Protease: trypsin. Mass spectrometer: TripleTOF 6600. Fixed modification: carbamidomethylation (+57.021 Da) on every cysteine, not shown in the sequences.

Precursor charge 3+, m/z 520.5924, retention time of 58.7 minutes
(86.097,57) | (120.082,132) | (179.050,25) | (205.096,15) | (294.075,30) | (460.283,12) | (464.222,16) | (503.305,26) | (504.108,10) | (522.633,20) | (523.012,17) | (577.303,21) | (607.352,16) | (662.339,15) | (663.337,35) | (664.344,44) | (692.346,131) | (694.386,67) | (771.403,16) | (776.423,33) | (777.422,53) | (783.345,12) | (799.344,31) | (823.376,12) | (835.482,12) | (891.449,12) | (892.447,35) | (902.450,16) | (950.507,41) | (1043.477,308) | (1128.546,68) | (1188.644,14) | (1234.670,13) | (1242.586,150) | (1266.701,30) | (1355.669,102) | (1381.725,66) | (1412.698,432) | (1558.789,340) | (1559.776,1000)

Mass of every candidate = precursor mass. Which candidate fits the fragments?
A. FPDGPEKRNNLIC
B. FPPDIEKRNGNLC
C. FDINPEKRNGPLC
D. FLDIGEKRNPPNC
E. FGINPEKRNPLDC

Answer: E (FGINPEKRNPLDC).

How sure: 99%
Annotated peaks: {"1412.698": "y12", "1242.586": "y10", "120.082": "immonium F", "1355.669": "y11", "1128.546": "y9", "1381.725": "b12", "86.097": "immonium L/I", "1266.701": "b11", "294.075": "y2", "179.050": "y1", "577.303": "b10++", "902.450": "y7", "205.096": "b2"}